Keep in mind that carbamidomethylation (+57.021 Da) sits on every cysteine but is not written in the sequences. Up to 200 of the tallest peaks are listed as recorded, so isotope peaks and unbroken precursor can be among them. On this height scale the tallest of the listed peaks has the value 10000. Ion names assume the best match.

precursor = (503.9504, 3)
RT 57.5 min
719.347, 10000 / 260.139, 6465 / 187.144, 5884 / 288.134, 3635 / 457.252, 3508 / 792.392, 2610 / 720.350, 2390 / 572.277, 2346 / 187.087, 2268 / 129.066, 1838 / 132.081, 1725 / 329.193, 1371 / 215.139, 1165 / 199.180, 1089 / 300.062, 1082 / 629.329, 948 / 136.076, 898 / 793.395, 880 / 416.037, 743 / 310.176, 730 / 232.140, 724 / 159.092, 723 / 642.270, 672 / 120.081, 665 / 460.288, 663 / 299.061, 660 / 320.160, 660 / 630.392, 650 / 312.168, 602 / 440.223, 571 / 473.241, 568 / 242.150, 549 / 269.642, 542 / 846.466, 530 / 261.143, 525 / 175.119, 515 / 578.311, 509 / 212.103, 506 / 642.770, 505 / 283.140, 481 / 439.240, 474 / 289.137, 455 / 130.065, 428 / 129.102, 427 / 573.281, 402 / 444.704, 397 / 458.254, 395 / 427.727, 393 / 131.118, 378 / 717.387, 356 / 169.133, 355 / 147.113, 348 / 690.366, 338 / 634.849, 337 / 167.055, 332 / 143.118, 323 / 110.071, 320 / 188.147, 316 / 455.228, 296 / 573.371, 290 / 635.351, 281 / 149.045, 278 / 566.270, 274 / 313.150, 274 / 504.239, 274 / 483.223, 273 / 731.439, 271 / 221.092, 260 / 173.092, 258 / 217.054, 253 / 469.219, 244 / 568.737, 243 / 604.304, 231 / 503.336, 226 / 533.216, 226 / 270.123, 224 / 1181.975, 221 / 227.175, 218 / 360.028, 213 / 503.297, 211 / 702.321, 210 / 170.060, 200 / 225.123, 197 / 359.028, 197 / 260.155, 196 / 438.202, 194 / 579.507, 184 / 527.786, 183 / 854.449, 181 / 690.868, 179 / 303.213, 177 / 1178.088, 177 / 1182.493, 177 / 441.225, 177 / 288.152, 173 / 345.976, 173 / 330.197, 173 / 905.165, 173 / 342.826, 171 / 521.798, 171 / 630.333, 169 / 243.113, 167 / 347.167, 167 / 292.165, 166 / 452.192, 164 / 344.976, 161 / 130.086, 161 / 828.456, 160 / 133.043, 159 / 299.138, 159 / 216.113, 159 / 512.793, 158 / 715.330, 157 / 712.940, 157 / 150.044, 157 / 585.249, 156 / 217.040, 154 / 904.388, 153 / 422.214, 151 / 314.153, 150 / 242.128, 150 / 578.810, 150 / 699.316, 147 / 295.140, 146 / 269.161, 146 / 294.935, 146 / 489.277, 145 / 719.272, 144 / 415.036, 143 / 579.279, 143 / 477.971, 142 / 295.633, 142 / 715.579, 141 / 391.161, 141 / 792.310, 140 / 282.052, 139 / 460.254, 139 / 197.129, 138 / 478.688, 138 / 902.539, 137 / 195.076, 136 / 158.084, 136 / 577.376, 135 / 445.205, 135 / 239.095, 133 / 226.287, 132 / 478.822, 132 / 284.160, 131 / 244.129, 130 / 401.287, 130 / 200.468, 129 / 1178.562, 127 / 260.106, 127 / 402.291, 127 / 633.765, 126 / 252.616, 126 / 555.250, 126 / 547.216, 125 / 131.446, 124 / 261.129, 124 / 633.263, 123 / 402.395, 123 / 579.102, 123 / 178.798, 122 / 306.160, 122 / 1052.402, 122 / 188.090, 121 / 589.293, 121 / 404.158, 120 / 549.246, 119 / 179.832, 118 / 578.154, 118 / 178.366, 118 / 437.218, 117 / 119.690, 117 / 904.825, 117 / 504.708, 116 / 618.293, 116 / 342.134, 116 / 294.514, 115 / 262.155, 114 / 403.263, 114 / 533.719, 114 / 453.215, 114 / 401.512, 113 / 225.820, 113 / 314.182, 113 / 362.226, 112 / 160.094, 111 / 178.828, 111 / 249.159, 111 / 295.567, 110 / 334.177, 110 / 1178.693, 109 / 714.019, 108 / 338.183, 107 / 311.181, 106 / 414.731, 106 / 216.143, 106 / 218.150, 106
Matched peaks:
147.113 y1
303.213 y2
489.277 y4
604.304 y5
717.387 y6
854.449 y7
427.727 y7^2
527.786 y9^2
578.311 y10^2
634.849 y11^2
242.150 b2
129.102 y1-H2O
130.086 y1-NH3
690.366 y12-NH3^2
225.123 b2-NH3
110.071 Imm-H
578.810 y10^2 13C
635.351 y11^2 13C
690.868 y12-NH3^2 13C
Interpretation: LQITSLHLDADRK
Confidence: 0.85
Competing matches: none
Mods: none
Chemical formula: C65H112N20O21
Backbone bonds with an ion: 9 of 12
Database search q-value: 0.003
Taxon: Phaffia rhodozyma
Specificity: one end was not made by the enzyme

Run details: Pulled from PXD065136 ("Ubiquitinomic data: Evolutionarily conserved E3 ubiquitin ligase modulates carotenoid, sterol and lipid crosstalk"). Sample source (organism): Phaffia rhodozyma. Recorded for this sample: strain: CBS 6938; genotype: wild type; material: cells; time: 12 h culture; extract: K-ε-GG ubiquitin remnant peptide enrichment. Proteolysis: trypsin. Acquisition details: instrument Q Exactive HF-X, fragmentation HCD.